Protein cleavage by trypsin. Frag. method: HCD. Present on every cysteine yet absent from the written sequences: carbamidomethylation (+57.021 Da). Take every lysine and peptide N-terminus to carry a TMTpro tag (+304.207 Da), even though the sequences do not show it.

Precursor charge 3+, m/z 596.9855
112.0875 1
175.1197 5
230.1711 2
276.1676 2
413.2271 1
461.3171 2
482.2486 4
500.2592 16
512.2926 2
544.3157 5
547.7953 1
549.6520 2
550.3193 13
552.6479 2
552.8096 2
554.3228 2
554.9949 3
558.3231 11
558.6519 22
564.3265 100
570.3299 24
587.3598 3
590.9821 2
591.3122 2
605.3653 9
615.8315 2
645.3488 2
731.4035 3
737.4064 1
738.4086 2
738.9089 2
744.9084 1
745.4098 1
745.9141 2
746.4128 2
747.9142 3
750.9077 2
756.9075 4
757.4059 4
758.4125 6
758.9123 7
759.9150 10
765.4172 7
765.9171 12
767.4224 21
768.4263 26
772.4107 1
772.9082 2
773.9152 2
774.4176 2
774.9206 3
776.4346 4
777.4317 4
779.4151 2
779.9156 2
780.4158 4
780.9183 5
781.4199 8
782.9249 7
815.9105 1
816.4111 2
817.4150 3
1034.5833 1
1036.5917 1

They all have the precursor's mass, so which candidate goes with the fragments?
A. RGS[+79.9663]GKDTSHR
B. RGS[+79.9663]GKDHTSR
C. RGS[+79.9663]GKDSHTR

Choice C (RGS[+79.9663]GKDSHTR). For the b and y ions, the match counts are 5 for A, 5 for B and 7 for C.

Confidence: 98%
Marked peaks: 175.1197 [y1], 276.1676 [y2], 413.2271 [y3], 500.2592 [y4], 552.8096 [y7++], 461.3171 [b1], 645.3488 [b6++], 482.2486 [y4-H2O], 615.8315 [y9-H3PO4++], 587.3598 [b3-H3PO4], 564.3265 [parent-H3PO4+++], 590.9821 [parent-H2O+++], 591.3122 [parent-NH3+++], 112.0875 [R-NH3 immonium]